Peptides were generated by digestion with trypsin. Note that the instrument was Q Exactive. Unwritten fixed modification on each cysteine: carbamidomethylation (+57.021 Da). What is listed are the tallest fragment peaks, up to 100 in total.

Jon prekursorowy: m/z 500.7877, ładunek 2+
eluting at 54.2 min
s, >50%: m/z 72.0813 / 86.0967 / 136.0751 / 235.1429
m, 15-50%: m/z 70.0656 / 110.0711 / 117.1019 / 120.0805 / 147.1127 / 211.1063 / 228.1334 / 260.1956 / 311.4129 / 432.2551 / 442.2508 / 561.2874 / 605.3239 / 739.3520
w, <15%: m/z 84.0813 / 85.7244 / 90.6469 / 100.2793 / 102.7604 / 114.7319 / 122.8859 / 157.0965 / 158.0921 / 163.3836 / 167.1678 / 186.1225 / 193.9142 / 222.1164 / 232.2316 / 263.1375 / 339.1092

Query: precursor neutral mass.
999.561 Da [(m/z − 1.00728) × 2].

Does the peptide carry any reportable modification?
No modifications to list.

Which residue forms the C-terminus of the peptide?
Lysine, written K.

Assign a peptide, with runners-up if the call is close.
VQLVDGELK (confidence 95%)

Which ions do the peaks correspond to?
[(72.0813, "imm(V)"), (84.0813, "imm(K-NH3)"), (86.0967, "imm(L/I)"), (147.1127, "y1"), (211.1063, "b2-NH3"), (228.1334, "b2"), (260.1956, "y2"), (442.2508, "y8-H2O++"), (561.2874, "y5")]

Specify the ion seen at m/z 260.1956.
m/z 260.1956 is due to y2, that is, the last 2 residues (LK), charge 1+.

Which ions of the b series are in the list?
b2.